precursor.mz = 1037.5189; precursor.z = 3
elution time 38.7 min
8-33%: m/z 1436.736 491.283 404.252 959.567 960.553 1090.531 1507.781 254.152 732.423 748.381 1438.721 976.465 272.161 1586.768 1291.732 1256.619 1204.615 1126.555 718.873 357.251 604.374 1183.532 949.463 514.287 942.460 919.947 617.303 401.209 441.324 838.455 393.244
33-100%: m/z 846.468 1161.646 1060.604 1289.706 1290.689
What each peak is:
254.152,b3-18
272.161,b3
404.252,y4
491.283,y5
514.287,b5
604.374,y6
718.873,y13^2+
732.423,y7
748.381,b7
846.468,y8
976.465,b9
1060.604,y10
1161.646,y11
1256.619,b12-18
1289.706,y12
1436.736,y13
1507.781,y14
Interpretation: ISAIEAYNNLNATNNAM[Oxidation]QTTINQLSSGLK
Assignment confidence: 0.99
Close rivals: -
PTMs: oxidation on M17 | Bonds covered: 14 of 28 | Protein: Flagellin (hag, A0A0D8FYD3) | Residues: 9-37 | Observed mass: 3109.535 Da | Peptide ends: one end was not made by the enzyme | Order not fixed by the main ion series: I1-A3, I4-E5, A6-Y7, L10-N15, T20-I21, S26-K29

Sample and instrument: The sample was obtained from Ferrimicrobium acidiphilum DSM 19497. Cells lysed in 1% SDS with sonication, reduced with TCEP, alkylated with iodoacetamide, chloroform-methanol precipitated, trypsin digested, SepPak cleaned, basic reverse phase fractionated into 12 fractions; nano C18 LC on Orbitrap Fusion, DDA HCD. Sample conditions: strain: DSM 19497; material: cells. Digested with trypsin. Setup: Orbitrap Fusion, HCD.